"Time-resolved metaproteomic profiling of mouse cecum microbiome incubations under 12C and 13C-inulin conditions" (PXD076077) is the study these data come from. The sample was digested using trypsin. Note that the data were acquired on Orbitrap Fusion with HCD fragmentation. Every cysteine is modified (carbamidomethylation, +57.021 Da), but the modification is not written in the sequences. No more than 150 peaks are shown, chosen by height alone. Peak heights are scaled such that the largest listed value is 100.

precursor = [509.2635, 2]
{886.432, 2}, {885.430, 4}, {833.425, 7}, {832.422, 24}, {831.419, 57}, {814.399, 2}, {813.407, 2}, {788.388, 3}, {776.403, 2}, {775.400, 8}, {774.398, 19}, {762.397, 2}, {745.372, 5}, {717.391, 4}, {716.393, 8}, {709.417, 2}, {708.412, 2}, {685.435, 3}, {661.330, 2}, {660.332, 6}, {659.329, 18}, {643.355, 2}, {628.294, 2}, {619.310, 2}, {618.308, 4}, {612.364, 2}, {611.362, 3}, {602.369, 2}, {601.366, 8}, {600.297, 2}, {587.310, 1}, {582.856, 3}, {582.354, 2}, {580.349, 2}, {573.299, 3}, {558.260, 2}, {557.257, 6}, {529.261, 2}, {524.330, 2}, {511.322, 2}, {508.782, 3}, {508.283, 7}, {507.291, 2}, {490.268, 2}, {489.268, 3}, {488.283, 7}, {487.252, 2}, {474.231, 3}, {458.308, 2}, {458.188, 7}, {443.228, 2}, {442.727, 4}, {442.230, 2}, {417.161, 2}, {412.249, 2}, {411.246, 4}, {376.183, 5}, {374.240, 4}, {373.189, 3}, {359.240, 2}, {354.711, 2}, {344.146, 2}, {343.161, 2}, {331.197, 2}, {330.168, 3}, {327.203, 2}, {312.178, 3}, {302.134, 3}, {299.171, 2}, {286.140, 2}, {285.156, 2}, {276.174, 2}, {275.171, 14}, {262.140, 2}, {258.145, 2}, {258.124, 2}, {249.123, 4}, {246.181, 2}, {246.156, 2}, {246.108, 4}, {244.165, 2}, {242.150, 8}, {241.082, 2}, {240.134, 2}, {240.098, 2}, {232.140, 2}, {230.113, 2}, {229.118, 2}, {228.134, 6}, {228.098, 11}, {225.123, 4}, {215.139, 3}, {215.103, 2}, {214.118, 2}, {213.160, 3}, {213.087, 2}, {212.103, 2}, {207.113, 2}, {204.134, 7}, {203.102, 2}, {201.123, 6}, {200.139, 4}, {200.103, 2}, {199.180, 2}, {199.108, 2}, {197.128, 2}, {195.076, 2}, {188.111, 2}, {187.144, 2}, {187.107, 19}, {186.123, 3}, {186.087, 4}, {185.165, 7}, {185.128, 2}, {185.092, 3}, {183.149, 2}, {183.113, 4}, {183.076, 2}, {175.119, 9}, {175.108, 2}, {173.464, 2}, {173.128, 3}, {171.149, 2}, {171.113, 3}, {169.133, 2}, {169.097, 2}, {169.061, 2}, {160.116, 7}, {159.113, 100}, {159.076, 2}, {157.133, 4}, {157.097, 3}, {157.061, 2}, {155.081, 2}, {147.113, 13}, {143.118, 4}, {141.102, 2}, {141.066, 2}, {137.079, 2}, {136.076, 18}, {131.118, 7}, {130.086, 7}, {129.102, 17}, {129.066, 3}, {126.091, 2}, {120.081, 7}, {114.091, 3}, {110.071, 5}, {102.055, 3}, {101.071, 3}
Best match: SVDDINVAGK (99%)
Mods: none
Calculated mass: 1016.5138 Da
Error: -1.4 ppm
Measured neutral mass: 1016.512 Da
Residues whose order the peaks leave open: S1-V2
Ions assigned: 101.071 is internal AG-CO; 129.066 is internal AG; 129.102 is y1-H2O; 130.086 is y1-NH3; 143.118 is internal VA-CO; 147.113 is y1; 159.113 is a2; 160.116 is a2 13C; 169.097 is b2-H2O; 171.113 is internal VA; 186.123 is y2-H2O; 187.107 is b2; 188.111 is b2 13C; 200.139 is internal IN-CO; 201.123 is internal DI-CO; 204.134 is y2; 214.118 is internal NV; 215.103 is internal VD; 228.134 is internal IN; 229.118 is internal DI; 258.145 is y3-NH3; 275.171 is y3; 276.174 is y3 13C; 285.156 is internal NVA; 302.134 is b3; 327.203 is internal INV; 343.161 is internal DIN; 344.146 is internal DDI; 374.240 is y4; 417.161 is b4; 442.230 is internal DINV; 458.188 is internal DDIN; 488.283 is y5; 601.366 is y6; 602.369 is y6 13C; 716.393 is y7; 717.391 is y7 13C; 813.407 is y8-H2O; 814.399 is b8; 831.419 is y8; 832.422 is y8 13C; 833.425 is y8 13C2